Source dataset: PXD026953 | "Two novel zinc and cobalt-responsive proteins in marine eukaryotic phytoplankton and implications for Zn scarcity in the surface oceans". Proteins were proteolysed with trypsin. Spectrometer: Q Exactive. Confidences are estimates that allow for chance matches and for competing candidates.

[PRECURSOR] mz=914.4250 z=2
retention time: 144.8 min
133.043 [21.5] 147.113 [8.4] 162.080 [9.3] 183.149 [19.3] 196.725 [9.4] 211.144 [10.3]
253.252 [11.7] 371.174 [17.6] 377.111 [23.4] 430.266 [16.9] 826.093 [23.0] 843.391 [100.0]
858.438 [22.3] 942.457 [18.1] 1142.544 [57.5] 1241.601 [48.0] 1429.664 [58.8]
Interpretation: TDC(+57.02)PIVAEVPFSSDYK, 90%
PTMs: carbamidomethylation on C3
Elemental formula: C81H122N18O28S
Theoretical neutral mass: 1826.8397 Da
Matched intensity: 68%
Bond coverage: 6 of 15
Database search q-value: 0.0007
Source protein: P-type sodium-transporting ATPase4 (THAPSDRAFT_34487, B8C1L0)
Residues the ladder does not order: T1-C3, P4-I5, A7-E8, P10-Y15
Interpreted peaks: 843.391 -> y7, 1142.544 -> y10, 1241.601 -> y11, 377.111 -> b3, 133.043 -> imm. C(cam), 183.149 -> int. PI-CO, 942.457 -> y8, 371.174 -> int. C(+57.02)PI, 211.144 -> int. PI, 147.113 -> y1